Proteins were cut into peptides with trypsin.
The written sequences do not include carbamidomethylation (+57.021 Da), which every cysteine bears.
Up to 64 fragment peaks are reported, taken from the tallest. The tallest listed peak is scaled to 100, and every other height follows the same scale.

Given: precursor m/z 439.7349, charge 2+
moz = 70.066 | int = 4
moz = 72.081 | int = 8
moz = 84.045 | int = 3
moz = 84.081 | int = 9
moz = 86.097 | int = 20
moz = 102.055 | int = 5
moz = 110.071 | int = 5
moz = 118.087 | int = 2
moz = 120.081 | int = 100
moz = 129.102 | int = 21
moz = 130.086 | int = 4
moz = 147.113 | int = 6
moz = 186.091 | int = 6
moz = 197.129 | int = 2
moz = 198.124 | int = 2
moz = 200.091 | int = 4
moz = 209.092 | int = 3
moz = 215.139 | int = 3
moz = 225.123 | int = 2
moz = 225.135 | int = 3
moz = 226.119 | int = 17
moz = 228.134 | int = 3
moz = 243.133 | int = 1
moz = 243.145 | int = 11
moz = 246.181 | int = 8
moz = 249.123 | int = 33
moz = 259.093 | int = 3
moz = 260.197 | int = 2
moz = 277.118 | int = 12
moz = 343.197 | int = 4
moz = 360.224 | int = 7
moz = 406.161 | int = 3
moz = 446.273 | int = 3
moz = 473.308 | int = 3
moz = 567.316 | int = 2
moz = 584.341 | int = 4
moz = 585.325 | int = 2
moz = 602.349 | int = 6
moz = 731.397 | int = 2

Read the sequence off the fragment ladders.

The neutral mass of the precursor (m/z 439.7349, 2+) is 877.455 Da.

y ladder as read from the C-terminus, with water plus a proton (19.018) as the base:
y1 118.087: +99.069 = V
y2 246.181: +128.094 = K
y3 360.224: +114.043 = N
y4 473.308: +113.084 = L/I
y5 602.349: +129.041 = E
y6 731.397: +129.048 = E
Step from the final y ion to the whole peptide (MH+): 147.07 = F

b ladder, starting at 1.007 for a proton, read from the N-terminus:
b2 277.118: +276.111 = a mass that would fit E + F
b3 406.161: +129.043 = E

Calculated mass 877.455 Da; matched peptide FEEINKV. Caveat: nothing in these steps tells L from I.

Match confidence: secure
Labelled peaks:
y1: 118.087
y2: 246.181
y3: 360.224
y4: 473.308
y5: 602.349
y6: 731.397
b2: 277.118
b3: 406.161
y3-NH3: 343.197
y5-H2O: 584.341
y5-NH3: 585.325
a2: 249.123
EI-CO internal: 215.139
EI-H2O internal: 225.123
IN internal: 228.134
EI internal: 243.133
NK internal: 243.145
EE internal: 259.093
V immonium: 72.081
E-H2O immonium: 84.045
K-NH3 immonium: 84.081
L/I immonium: 86.097
E immonium: 102.055
F immonium: 120.081